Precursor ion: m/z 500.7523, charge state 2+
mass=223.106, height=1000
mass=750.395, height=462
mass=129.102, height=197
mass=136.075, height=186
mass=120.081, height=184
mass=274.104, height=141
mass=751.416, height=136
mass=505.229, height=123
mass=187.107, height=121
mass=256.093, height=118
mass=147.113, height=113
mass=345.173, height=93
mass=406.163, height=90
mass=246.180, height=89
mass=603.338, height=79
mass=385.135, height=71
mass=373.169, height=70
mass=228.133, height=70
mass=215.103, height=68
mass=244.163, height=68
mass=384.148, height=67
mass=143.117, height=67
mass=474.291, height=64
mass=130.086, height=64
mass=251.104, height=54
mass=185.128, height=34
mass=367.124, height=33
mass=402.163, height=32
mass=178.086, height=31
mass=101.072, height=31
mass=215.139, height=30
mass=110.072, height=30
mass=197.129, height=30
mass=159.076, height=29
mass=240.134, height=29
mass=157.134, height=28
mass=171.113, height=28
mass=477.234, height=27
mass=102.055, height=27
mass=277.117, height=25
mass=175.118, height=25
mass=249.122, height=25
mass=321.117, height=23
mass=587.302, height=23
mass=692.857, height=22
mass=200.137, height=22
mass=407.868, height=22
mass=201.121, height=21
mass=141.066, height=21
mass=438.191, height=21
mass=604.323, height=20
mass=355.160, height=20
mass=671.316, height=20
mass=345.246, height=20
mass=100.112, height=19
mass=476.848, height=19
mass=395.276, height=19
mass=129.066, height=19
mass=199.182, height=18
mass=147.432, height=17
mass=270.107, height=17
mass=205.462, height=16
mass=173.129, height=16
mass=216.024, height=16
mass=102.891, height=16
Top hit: SYFEEVVK, probability 0.99
Mods: none | Molecular formula: C47H69N9O15 | Cleavages seen: 6 of 7 | Source protein: Uncharacterized ABC transporter extracellular-binding protein YurO (yurO, O32156) | Observed mass: 999.490 Da
Fragment assignments: Imm-E 102.055, Imm-F 120.081, y1-H2O 129.102, y1-NH3 130.086, Imm-Y 136.075, y1 147.113, a2 223.106, y2 246.180, int(FE-CO) 249.122, b2 251.104, int(FE) 277.117, y3 345.246, int(FEE) 406.163, y4 474.291, int(FEEV) 505.229, y5 603.338, y6 750.395

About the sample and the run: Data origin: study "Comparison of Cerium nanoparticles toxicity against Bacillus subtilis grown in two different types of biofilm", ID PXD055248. Sample origin: Bacillus subtilis. The study compares the proteome of Bacillus subtilis grown in two biofilm modes, pellicle biofilm and swarming, and the bacterial response to cerium oxide and SiO2 nanoparticles at high and low concentrations in each mode. Shotgun proteomics was used to find differences linked to growth mode, such as sporulation, and to nanoparticle exposure, such as iron homeostasis. Experimental condition: strain: NCIB3610. The enzyme used for digestion was trypsin. Spectra were acquired on Q Exactive.